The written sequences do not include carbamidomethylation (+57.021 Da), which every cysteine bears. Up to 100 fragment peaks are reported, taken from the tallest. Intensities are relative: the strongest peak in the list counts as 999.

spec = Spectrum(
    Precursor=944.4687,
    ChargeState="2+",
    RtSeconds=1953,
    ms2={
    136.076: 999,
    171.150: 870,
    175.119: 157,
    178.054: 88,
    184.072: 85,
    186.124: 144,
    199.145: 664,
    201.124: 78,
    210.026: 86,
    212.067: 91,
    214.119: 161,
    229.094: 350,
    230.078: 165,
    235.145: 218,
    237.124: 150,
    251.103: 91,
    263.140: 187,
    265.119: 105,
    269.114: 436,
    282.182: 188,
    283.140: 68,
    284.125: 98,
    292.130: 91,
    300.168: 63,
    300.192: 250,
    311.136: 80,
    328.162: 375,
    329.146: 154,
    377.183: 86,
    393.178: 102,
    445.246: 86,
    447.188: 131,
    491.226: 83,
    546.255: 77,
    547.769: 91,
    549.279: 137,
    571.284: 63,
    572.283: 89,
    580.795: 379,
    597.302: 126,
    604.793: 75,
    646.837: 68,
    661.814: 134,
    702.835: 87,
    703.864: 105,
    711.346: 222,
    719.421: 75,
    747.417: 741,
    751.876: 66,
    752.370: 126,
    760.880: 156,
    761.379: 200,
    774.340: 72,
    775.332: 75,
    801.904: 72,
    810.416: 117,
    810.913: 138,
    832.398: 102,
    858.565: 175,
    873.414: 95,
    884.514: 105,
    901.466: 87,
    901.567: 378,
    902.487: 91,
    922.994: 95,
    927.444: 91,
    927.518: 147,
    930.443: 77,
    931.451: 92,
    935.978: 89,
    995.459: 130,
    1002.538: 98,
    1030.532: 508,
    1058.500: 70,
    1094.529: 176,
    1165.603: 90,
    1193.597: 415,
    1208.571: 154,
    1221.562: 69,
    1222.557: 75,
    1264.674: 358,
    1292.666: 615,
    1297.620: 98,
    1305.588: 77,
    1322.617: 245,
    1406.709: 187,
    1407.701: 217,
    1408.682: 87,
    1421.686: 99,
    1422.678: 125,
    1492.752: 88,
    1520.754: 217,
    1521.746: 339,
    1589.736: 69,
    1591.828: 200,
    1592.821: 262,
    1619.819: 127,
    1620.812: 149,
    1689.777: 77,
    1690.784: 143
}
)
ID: VVTYQRPGEYVNNVYS
Confidence: firm
Lower-ranked matches: none
Mods: none | Monoisotopic mass: 1886.9163 Da | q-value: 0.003 | Species: Candidatus Nitrospira | Observed mass: 1886.923 Da | Termini: one end was not made by the enzyme | Order not shown by the fragments: Y4-Q5, P7-E9, Y15-S16
Annotation: 136.076: Imm-Y; 171.150: a2; 747.417: b6; 199.145: b2; 1292.666: b11; 1030.532: b9; 269.114: y2; 1193.597: b10; 328.162: internal VNN; 1264.674: a11; 229.094: internal NN; 1521.746: b13 13C; 1592.821: a14 13C; 300.192: b3; 235.145: internal YV-28; 1407.701: b12 13C; 1520.754: b13; 1591.828: a14; 761.379: b13^2+ 13C; 282.182: b3-18; 263.140: internal YV; 1406.709: b12; 214.119: internal VN; 760.880: b13^2+; 237.124: internal TY-28; 1620.812: b14 13C; 186.124: internal VN-28; 1690.784: y14 13C; 810.913: b14^2+ 13C; 549.279: internal TYQR; 447.188: internal PGEY; 1619.819: b14; 597.302: b10^2+; 752.370: b13-17^2+; 810.416: b14^2+; 265.119: internal TY; 703.864: b12^2+; 393.178: internal TYQ; 284.125: internal PGE; 1297.620: y11; 1002.538: a9; 292.130: internal YQ; 251.103: y2-18; 1165.603: a10; 1492.752: a13; 377.183: internal YVN; 445.246: b4-18; 491.226: internal YVNN; 201.124: internal VT; 1689.777: y14; 546.255: internal PGEYV; 719.421: a6; 801.904: b14-17^2+; 646.837: b11^2+; 751.876: b13-18^2+

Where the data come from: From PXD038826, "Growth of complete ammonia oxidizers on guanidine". Sample: Candidatus Nitrospira inopinata. Proteins were proteolysed with trypsin. Instrument = Q Exactive HF; fragmentation = HCD.